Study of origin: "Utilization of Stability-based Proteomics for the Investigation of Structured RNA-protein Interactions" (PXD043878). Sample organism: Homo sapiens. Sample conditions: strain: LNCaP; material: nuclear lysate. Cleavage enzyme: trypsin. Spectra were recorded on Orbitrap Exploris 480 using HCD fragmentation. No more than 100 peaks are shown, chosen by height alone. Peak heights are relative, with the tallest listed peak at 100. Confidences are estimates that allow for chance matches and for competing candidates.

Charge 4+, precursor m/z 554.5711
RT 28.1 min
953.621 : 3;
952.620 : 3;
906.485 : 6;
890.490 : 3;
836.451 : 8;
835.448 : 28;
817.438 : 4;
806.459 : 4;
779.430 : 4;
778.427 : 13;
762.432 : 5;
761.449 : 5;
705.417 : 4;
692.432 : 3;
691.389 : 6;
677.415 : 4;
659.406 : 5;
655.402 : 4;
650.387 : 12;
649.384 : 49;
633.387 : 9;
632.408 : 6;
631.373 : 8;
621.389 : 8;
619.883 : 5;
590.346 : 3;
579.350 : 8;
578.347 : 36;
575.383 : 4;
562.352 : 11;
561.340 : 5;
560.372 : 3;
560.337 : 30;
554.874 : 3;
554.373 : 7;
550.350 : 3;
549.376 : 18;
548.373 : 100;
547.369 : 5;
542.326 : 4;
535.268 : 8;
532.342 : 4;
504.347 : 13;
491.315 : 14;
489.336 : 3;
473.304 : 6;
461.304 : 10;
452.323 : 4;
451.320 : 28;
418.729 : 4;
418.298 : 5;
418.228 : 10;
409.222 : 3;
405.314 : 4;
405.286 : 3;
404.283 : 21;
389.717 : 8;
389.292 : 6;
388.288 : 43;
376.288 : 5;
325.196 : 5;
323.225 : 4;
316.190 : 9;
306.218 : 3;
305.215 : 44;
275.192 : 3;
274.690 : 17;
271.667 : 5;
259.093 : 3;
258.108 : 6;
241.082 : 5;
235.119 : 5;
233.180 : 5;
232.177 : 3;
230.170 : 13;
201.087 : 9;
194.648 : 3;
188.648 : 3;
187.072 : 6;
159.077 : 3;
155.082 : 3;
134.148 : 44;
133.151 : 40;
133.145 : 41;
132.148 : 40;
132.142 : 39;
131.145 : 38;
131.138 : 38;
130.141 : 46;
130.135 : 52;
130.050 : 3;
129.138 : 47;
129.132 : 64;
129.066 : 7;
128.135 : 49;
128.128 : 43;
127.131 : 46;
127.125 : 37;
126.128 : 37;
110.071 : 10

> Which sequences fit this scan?
(tmtpro)-VSSAEGAAK(tmtpro)EEPK(tmtpro)
Chance of being right: 0.99

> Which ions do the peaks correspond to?
y1+ +K(tmtpro): 451.320
y2+ +P: 548.373
y2++: 274.690
y3+ +E: 677.415
y4+ +E: 806.459
y5++ +K(tmtpro): 619.883
y6++ +A: 655.402
b1+ +(tmtpro)-V: 404.283
b2+ +S: 491.315
b3+ +S: 578.347
b4+ +A: 649.384
b5+ +E: 778.427
b6+ +G: 835.448
b7+ +A: 906.485
b9++ +AK(tmtpro): 705.417
y3-H2O+: 659.406
b2-H2O+: 473.304
b3-H2O+: 560.337
b4-H2O+: 631.373
b6-H2O+: 817.438
a1+: 376.288
a3+: 550.350
a4+: 621.389
int. GA: 129.066
int. SA: 159.077
int. EG: 187.072
int. AE: 201.087
int. EE-H2O: 241.082
int. AEG: 258.108
int. EE: 259.093
int. AK(tmtpro): 504.347
int. K(tmtpro)E: 562.352
int. AAK(tmtpro): 575.383
int. GAAK(tmtpro): 632.408
int. AK(tmtpro)E: 633.387
int. AK(tmtpro)EE: 762.432
cleaved tag: 305.215
reporter: 126.128
reporter: 127.125
reporter: 127.131
reporter: 128.128
reporter: 128.135
reporter: 129.132
reporter: 129.138
reporter: 130.135
reporter: 130.141
reporter: 131.138
reporter: 131.145
reporter: 132.142
reporter: 132.148
reporter: 133.145
reporter: 133.151
reporter: 134.148
y2++ M+1: 275.192
cleaved tag M+1: 306.218
b1+ M+1: 405.286
y1+ M+1: 452.323
y2+ M+1: 549.376
b3-H2O+ M+1: 561.340
b3+ M+1: 579.350
b4+ M+1: 650.387
b5+ M+1: 779.430
b6+ M+1: 836.451

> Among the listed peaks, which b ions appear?
b1, b2, b3, b4, b5, b6, b7 and b9.